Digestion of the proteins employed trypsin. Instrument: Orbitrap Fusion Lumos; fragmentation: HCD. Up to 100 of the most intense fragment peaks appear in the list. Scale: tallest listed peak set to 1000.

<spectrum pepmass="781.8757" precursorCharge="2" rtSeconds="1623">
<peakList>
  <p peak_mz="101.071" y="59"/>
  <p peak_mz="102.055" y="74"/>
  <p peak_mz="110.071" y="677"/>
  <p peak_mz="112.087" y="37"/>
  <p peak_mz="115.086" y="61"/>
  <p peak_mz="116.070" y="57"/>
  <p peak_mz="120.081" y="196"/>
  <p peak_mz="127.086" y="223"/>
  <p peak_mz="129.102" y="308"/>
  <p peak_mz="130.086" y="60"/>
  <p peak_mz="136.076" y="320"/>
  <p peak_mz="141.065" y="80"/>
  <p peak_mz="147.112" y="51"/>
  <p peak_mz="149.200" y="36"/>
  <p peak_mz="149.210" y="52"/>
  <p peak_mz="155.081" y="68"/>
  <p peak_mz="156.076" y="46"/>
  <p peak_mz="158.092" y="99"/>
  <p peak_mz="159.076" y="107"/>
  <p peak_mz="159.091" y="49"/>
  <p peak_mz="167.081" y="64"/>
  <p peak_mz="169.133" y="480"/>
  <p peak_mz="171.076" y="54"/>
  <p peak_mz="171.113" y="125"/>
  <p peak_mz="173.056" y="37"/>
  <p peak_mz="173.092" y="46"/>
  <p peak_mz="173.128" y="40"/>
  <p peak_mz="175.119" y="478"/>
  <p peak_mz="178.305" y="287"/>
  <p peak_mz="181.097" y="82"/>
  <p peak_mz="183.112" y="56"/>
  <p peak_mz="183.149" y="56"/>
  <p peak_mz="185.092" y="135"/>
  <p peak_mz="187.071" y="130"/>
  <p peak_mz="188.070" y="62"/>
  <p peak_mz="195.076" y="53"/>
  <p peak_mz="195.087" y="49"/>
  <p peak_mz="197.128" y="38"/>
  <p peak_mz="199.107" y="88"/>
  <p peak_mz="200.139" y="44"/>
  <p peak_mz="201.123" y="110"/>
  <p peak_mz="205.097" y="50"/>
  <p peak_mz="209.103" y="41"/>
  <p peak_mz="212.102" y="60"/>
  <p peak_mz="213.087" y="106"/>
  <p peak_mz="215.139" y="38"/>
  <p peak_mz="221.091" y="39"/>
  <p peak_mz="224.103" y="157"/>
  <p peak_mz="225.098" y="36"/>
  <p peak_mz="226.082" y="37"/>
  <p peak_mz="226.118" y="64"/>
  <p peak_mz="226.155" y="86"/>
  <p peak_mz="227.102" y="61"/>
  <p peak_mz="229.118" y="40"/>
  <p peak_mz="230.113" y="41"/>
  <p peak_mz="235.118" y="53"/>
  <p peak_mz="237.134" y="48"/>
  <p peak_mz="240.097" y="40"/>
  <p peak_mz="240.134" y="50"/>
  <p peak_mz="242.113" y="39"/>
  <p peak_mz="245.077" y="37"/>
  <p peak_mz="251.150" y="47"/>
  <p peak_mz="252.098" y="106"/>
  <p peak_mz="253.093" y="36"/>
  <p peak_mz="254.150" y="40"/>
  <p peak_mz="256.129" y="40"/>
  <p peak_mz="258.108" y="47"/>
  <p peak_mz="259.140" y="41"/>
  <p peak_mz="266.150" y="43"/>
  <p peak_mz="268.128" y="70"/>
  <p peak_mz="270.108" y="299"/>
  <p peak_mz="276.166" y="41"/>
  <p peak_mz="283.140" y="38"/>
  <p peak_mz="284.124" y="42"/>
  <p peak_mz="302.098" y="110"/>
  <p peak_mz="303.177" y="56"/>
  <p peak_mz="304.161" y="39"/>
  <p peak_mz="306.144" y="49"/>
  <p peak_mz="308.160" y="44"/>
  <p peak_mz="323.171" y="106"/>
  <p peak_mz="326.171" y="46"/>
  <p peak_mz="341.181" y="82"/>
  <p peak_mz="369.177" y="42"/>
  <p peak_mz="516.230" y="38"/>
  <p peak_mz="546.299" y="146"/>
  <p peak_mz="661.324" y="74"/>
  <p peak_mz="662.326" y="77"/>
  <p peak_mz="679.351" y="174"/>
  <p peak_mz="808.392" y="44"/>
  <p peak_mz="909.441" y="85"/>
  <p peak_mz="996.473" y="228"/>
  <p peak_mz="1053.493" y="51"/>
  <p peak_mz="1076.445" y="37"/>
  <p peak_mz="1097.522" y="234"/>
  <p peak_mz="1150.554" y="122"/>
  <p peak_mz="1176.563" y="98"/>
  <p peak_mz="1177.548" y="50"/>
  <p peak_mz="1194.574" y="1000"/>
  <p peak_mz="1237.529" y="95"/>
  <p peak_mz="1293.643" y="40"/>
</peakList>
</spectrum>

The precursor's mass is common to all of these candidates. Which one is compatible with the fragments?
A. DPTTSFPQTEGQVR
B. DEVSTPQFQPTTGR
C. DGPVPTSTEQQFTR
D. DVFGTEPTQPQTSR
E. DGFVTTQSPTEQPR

Result: C, DGPVPTSTEQQFTR. Matches (b and y ions) = 2 for A, 2 for B, 12 for C, 1 for D and 2 for E.

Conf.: 99%
Explained peaks:
m/z 175.119: y1
m/z 276.166: y2
m/z 679.351: y5
m/z 808.392: y6
m/z 909.441: y7
m/z 996.473: y8
m/z 1097.522: y9
m/z 1194.574: y10
m/z 1293.643: y11
m/z 173.056: b2
m/z 270.108: b3
m/z 369.177: b4
m/z 158.092: y1-NH3
m/z 259.140: y2-NH3
m/z 662.326: y5-NH3
m/z 1176.563: y10-H2O
m/z 1177.548: y10-NH3
m/z 252.098: b3-H2O
m/z 242.113: a3
m/z 341.181: a4
m/z 254.150: internal-GPV
m/z 516.230: internal-PTSTE
m/z 101.071: Imm-Q
m/z 102.055: Imm-E
m/z 112.087: Imm-R-NH3
m/z 120.081: Imm-F